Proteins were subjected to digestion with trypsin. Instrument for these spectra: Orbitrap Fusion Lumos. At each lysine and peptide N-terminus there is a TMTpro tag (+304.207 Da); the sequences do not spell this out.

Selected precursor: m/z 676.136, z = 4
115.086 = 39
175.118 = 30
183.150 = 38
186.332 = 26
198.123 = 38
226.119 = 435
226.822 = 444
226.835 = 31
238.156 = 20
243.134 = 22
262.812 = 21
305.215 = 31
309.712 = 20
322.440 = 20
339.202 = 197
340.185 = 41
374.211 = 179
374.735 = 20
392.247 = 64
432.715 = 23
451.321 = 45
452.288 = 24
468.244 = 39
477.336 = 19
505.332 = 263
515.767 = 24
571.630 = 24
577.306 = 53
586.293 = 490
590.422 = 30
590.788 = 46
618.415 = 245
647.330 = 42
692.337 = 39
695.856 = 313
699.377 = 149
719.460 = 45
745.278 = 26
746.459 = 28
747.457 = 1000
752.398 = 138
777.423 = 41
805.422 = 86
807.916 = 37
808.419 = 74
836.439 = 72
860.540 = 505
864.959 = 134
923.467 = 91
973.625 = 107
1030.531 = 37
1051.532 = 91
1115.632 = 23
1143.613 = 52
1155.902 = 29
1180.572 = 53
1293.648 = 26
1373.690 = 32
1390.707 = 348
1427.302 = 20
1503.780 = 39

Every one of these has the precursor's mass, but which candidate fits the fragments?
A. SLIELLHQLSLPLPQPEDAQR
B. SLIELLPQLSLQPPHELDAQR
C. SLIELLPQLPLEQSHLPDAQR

C
Compare the matched b and y ions: 9 for A, 13 for B and 22 for C.

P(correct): 99%
Peak identities: 747.457 b4, 860.540 b5, 586.293 y5, 226.119 internal-PQ, 1390.707 y12, 695.856 y12^2, 505.332 b2, 618.415 b3, 339.202 internal-LPQ, 374.211 y3, 699.377 y6, 752.398 y13^2, 864.959 y15^2, 973.625 b6, 1051.532 y9, 923.467 y8, 836.439 y7, 392.247 b1, 1180.572 y10, 590.788 y10^2, 719.460 a4, 647.330 y11^2, 340.185 internal-PLE, 468.244 internal-PLEQ, 692.337 internal-PLEQSH, 1503.780 y13, 198.123 internal-PQ-CO, 807.916 y14-NH3^2, 1373.690 y12-NH3, 305.215 whole tag, 590.422 a3, 175.118 y1, 1293.648 y11, 452.288 internal-LLPQ, 243.134 internal-IE, 477.336 a2